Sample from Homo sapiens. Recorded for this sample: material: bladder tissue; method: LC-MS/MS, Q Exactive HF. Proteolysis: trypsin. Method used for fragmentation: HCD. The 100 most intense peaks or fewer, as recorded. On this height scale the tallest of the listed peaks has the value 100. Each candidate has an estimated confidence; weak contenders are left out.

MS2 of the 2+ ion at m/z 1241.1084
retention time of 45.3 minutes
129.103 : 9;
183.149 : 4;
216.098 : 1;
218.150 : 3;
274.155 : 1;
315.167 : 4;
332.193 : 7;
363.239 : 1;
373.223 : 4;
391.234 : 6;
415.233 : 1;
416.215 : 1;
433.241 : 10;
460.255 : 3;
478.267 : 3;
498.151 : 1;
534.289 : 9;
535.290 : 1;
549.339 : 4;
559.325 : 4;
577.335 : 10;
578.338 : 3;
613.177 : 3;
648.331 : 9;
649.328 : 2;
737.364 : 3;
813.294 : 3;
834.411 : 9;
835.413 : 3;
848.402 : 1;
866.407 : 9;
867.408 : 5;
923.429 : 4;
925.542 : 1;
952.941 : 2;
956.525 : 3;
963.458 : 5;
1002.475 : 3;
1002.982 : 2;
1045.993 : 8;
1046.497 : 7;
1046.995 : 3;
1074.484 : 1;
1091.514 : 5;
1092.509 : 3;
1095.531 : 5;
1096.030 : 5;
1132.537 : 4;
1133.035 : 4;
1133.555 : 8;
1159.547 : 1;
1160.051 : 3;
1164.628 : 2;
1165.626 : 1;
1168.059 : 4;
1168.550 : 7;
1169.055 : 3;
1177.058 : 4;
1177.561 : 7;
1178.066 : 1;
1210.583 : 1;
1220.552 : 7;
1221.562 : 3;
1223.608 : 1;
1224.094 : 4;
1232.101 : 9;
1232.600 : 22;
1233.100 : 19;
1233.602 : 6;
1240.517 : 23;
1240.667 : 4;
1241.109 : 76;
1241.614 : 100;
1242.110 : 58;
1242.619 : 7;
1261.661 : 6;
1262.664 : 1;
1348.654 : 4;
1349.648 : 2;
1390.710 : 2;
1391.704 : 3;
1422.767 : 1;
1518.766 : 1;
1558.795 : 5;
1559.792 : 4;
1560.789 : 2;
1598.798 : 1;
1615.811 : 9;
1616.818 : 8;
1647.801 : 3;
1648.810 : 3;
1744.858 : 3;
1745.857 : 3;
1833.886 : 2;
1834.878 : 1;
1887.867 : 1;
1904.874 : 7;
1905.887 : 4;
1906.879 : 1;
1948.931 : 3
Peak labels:
1241.614: precursor²⁺+i
1241.109: precursor²⁺
1242.110: precursor²⁺+2i
1232.600: precursor-NH3²⁺
1233.100: precursor-NH3²⁺+i
433.241: y_4
577.335: b_5
866.407: b_7
1615.811: y_14
1232.101: precursor-H2O²⁺
648.331: y_6
534.289: y_5
834.411: y_7
129.103: y_1-H2O
1616.818: y_14+i
1133.555: b_10
1045.993: y_18²⁺
1177.561: y_20²⁺+i
1220.552: y_10
1242.619: precursor²⁺+3i
1904.874: y_16
332.193: y_3
1168.550: y_20-NH3²⁺
1046.497: y_18²⁺+i
391.234: b_3
1233.602: precursor-NH3²⁺+2i
1261.661: b_11
1095.531: y_19²⁺
1091.514: y_9
867.408: b_7+i
1558.795: y_13
1096.030: y_19²⁺+i
963.458: y_8
1133.035: b_19²⁺+i
923.429: b_8
1905.887: y_16+i
1168.059: b_20²⁺
315.167: y_3-NH3
1132.537: b_19²⁺
1348.654: y_11
373.223: b_3-H2O
559.325: b_5-H2O
1177.058: y_20²⁺
549.339: a_5
1559.792: y_13+i
1169.055: y_20-NH3²⁺+i
1648.810: b_14+i
737.364: b_6
1647.801: b_14
460.255: b_4-H2O
1221.562: y_10+i
1744.858: y_15
1046.995: y_18²⁺+2i
478.267: b_4
1092.509: y_9+i
218.150: y_2
578.338: b_5+i
835.413: y_7+i
1002.475: y_17²⁺
1160.051: b_20-NH3²⁺+i
1391.704: b_12+i
1745.857: y_15+i
1002.982: y_17²⁺+i
1390.710: b_12
1349.648: y_11+i
1560.789: y_13+2i
952.941: y_16²⁺
1833.886: b_15
848.402: b_7-H2O
216.098: int NT
1262.664: b_11+i
1178.066: y_20²⁺+2i
363.239: a_3
1159.547: b_20-NH3²⁺
1834.878: b_15+i
1887.867: y_16-NH3
416.215: y_4-NH3
274.155: b_2-H2O
1074.484: y_9-NH3
1518.766: b_13
535.290: y_5+i
415.233: y_4-H2O
1598.798: y_14-NH3
1906.879: y_16+2i
Call: KYVSVC[Carbamidomethyl]EGPLKEQEWNTTNAK 0.99
Bonds covered: 19 of 20
Source protein: RAB7A-interacting MON1-CCZ1 complex subunit 1 (RIMOC1, A6NDU8)
Species: Homo sapiens
Measured neutral mass: 2480.202 Da
Residues whose order the peaks leave open: P9-L10